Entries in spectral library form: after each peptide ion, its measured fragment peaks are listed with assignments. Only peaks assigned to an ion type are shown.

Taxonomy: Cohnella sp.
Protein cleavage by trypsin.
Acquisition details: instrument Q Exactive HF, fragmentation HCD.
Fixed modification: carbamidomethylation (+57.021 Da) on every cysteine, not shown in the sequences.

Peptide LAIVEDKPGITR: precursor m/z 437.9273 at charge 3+
mz 102.056 abund 21 Imm-E
mz 157.134 abund 90 a2
mz 175.120 abund 62 y1
mz 185.129 abund 70 b2
mz 336.214 abund 11 y6++
mz 393.729 abund 14 y7++
mz 449.245 abund 36 y8-H2O++
mz 449.733 abund 28 y8-NH3++
mz 458.248 abund 27 y8++
mz 507.784 abund 75 y9++
mz 543.326 abund 100 y5
mz 564.327 abund 37 y10++
mz 599.843 abund 33 y11++
mz 671.422 abund 21 y6
mz 786.445 abund 24 y7
mz 915.492 abund 28 y8
Confidence: 99%

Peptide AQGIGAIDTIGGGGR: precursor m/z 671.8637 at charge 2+
mz 101.072 abund 12 Imm-Q
mz 175.120 abund 36 y1
mz 183.077 abund 23 b2-NH3
mz 200.103 abund 54 b2
mz 257.125 abund 68 b3
mz 403.206 abund 22 y5
mz 410.204 abund 10 b5-NH3
mz 617.342 abund 24 y7
mz 732.366 abund 40 y8
mz 845.442 abund 42 y9
mz 916.486 abund 20 y10
mz 973.508 abund 100 y11
mz 1143.615 abund 45 y13
Confidence: 99%

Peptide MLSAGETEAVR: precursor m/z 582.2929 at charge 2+
mz 102.056 abund 14 Imm-E
mz 104.053 abund 21 Imm-M
mz 131.082 abund 5 internal SA-CO
mz 143.118 abund 5 internal AV-CO
mz 158.093 abund 5 y1-NH3
mz 159.077 abund 9 internal SA
mz 171.114 abund 8 internal AV
mz 175.120 abund 26 y1
mz 201.124 abund 6 internal LS
mz 217.137 abund 100 a2
mz 245.133 abund 32 b2
mz 274.187 abund 6 y2
mz 314.155 abund 5 b3-H2O
mz 332.165 abund 10 b3
mz 345.224 abund 6 y3
mz 573.786 abund 9 parent-NH3++
mz 575.319 abund 13 y5
mz 704.357 abund 8 y6
mz 761.383 abund 34 y7
mz 832.420 abund 22 y8
mz 919.450 abund 95 y9
mz 1032.532 abund 10 y10
Confidence: 99%

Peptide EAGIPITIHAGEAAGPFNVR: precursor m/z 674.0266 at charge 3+
mz 102.056 abund 20 a1
mz 110.072 abund 29 Imm-H
mz 120.081 abund 63 Imm-F
mz 173.092 abund 15 a2
mz 175.120 abund 19 y1
mz 183.077 abund 19 b2-H2O
mz 201.087 abund 10 b2
mz 258.109 abund 46 b3
mz 312.191 abund 16 internal PIT
mz 562.335 abund 12 internal PITIH
mz 613.307 abund 21 y12++
mz 689.369 abund 23 y6
mz 720.370 abund 11 y14++
mz 825.443 abund 100 y16++
mz 831.448 abund 12 y8
mz 1017.513 abund 26 y10
mz 1225.605 abund 22 y12
Confidence: 99%

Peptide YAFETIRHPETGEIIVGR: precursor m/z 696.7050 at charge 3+
mz 102.056 abund 33 Imm-E
mz 110.072 abund 26 Imm-H
mz 120.081 abund 65 Imm-F
mz 136.076 abund 100 Imm-Y
mz 175.120 abund 36 y1
mz 207.113 abund 53 a2
mz 235.108 abund 43 b2
mz 535.797 abund 36 y10++
mz 618.674 abund 30 y16+++
mz 622.810 abund 17 b10++
mz 623.316 abund 24 b10++ isotope
mz 682.380 abund 14 y12++
mz 691.027 abund 24 parent-NH3+++
mz 743.441 abund 19 y7
mz 789.447 abund 55 y14++
mz 844.493 abund 34 y8
mz 853.963 abund 46 y15++
mz 927.501 abund 77 y16++
mz 963.019 abund 35 y17++
Confidence: 99%